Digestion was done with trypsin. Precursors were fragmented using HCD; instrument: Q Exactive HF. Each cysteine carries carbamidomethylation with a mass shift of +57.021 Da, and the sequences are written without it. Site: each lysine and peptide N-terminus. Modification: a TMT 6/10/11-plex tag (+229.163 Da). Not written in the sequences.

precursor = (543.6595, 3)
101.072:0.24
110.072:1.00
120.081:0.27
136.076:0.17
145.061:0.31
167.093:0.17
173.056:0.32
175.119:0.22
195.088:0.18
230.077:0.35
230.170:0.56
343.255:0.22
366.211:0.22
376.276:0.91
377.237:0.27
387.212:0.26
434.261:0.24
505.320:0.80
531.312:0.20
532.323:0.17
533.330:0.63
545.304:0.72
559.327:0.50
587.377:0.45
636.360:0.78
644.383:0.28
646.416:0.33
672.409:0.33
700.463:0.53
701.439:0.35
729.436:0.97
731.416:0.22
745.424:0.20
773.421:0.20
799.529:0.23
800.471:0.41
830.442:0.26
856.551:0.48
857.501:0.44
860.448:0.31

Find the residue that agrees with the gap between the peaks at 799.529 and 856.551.
The distance between the peaks is 57.022, which fits the residue mass of glycine (G), 57.021.

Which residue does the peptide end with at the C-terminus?
Lysine [K].

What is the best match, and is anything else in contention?
FPLLVGHMEK
Match probability: 99%

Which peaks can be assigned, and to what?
{"110.07": "H immonium", "376.28": "y1", "505.32": "y2", "636.36": "y3", "230.17": "whole tag", "700.46": "b4", "856.55": "b6", "587.38": "b3", "377.24": "b1", "120.08": "F immonium", "830.44": "y5", "387.21": "y4(2+)", "799.53": "b5", "773.42": "y4", "195.09": "internal-GH", "167.09": "internal-GH-CO"}

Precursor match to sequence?
The error is +2.5 ppm relative to the theoretical m/z of 543.6581.